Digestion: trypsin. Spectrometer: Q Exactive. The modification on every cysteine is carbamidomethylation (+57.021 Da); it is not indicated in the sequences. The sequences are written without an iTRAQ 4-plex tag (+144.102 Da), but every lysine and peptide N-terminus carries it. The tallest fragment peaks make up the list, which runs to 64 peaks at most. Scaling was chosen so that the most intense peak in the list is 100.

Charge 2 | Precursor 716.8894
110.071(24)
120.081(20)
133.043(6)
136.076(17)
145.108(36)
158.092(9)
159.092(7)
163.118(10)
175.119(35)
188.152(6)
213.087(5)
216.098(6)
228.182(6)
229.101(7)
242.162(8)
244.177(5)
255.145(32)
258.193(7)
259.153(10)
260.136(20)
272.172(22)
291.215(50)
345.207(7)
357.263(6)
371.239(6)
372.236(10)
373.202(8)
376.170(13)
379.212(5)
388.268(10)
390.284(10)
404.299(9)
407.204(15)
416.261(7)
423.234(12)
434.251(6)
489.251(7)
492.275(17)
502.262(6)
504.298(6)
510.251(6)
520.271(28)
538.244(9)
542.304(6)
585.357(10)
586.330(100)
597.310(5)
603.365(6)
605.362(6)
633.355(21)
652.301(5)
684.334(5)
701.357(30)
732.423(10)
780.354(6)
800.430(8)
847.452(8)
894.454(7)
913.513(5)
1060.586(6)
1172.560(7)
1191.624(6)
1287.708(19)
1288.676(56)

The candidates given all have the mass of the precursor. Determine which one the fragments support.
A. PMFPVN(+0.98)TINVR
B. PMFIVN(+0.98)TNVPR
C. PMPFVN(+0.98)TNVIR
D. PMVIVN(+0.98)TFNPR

B
Match counts for b and y ions: 7 for A, 15 for B, 5 for C and 7 for D.

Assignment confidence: firm
Annotation:
| m/z | ion |
|---|---|
| 175.12 | y1 +R |
| 272.17 | y2 +P |
| 371.24 | y3 +V |
| 586.33 | y5 +TN |
| 701.36 | y6 +N(+0.98) |
| 800.43 | y7 +V |
| 913.51 | y8 +I |
| 1060.59 | y9 +F |
| 1191.62 | y10 +M |
| 242.16 | b1 +P |
| 373.20 | b2 +M |
| 520.27 | b3 +F |
| 633.36 | b4 +I |
| 732.42 | b5 +V |
| 847.45 | b6 +N(+0.98) |
| 158.09 | y1-NH3 |
| 255.15 | y2-NH3 |
| 684.33 | y6-NH3 |
| 502.26 | b3-H2O |
| 345.21 | a2 |
| 492.28 | a3 |
| 605.36 | a4 |
| 216.10 | int. TN |
| 120.08 | Imm-F |
| 145.11 | tag ion |